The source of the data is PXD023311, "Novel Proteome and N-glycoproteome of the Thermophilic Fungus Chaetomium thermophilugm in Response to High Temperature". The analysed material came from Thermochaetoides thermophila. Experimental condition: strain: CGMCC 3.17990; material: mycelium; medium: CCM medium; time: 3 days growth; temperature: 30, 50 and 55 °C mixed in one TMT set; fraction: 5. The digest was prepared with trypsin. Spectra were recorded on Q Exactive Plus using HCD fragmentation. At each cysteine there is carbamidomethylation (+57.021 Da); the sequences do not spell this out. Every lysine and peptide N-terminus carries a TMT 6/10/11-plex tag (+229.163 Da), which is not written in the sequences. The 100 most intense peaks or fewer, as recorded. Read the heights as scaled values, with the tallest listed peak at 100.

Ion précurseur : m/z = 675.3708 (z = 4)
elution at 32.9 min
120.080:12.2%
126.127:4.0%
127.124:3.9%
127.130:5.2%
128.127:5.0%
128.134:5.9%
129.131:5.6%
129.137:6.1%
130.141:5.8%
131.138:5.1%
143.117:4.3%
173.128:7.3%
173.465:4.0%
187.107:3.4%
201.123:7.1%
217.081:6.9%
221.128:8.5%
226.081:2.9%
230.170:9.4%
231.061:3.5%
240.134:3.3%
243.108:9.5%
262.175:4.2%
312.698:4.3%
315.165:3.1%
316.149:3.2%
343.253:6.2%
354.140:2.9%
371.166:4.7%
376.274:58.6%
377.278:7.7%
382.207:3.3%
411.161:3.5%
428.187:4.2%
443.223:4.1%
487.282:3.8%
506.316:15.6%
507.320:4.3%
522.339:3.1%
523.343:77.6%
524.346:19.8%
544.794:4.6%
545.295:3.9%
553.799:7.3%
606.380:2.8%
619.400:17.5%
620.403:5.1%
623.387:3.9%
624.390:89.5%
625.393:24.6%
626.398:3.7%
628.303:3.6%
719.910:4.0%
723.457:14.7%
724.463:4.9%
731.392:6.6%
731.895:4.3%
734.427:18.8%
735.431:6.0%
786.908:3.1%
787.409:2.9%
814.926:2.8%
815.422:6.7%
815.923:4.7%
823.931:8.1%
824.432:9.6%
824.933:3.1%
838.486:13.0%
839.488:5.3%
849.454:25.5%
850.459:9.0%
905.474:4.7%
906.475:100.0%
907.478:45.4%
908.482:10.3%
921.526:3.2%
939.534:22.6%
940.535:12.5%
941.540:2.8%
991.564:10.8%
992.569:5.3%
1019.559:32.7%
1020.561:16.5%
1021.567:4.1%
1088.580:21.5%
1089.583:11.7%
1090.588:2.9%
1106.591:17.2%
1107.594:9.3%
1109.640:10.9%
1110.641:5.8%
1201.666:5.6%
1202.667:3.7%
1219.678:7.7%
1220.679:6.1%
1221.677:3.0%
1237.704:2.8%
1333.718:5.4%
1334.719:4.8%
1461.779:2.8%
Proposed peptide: LYLDDGISLNQQGITDVTFK
How sure: 99%
Modified residues: only the fixed ones; Elemental formula: C116[13C]8H198N26[15N]2O38; Bond coverage: 18 of 19; Protein: Probable alpha/beta-glucosidase agdC (CTHT_0050770, G0SD45); Residues: 847-866; Taxon: Chaetomium thermophilum; Order not shown by the fragments: G13-I14
Fragment ions: 906.475 = b6; 624.390 = y3; 523.343 = y2; 376.274 = y1; 907.478 = b6 iso1; 1019.559 = b7; 849.454 = b5; 625.393 = y3 iso1; 939.534 = y6; 1088.580 = b8-H2O; 524.346 = y2 iso1; 734.427 = b4; 619.400 = b3; 1106.591 = b8; 1020.561 = b7 iso1; 506.316 = b2; 723.457 = y4; 838.486 = y5; 940.535 = y6 iso1; 120.080 = imm F; 1089.583 = b8-H2O iso1; 1109.640 = y8; 991.564 = a7; 908.482 = b6 iso2; 243.108 = internal-NQ; 230.170 = cleaved tag; 1107.594 = b8 iso1; 850.459 = b5 iso1; 377.278 = y1 iso1; 1219.678 = b9; 173.128 = internal-IS-CO; 201.123 = internal-IS; 217.081 = internal-TD; 731.392 = y11-H2O²⁺; 343.253 = b1; 1220.679 = b9 iso1; 129.137 = reporter; 735.431 = b4 iso1; 128.134 = reporter; 1110.641 = y8 iso1; 130.141 = reporter; 1201.666 = b9-H2O; 129.131 = reporter; 1333.718 = b10; 992.569 = a7 iso1; 839.488 = y5 iso1; 127.130 = reporter; 131.138 = reporter; 620.403 = b3 iso1; 128.127 = reporter; 724.463 = y4 iso1; 1334.719 = b10 iso1; 371.166 = internal-NQQ; 507.320 = b2 iso1; 312.698 = y3²⁺; 731.895 = y11-H2O²⁺ iso1; 262.175 = y2²⁺; 428.187 = internal-NQQG; 1021.567 = b7 iso2; 443.223 = internal-SLNQ; 126.127 = reporter; 127.124 = reporter; 626.398 = y3 iso2; 1202.667 = b9-H2O iso1; 231.061 = internal-DD; 316.149 = internal-TDV; 921.526 = y6-H2O; 315.165 = internal-SLN; 1221.677 = b9 iso2; 1090.588 = b8-H2O iso2; 1461.779 = b11; 606.380 = y3-H2O; 941.540 = y6 iso2; 1237.704 = y9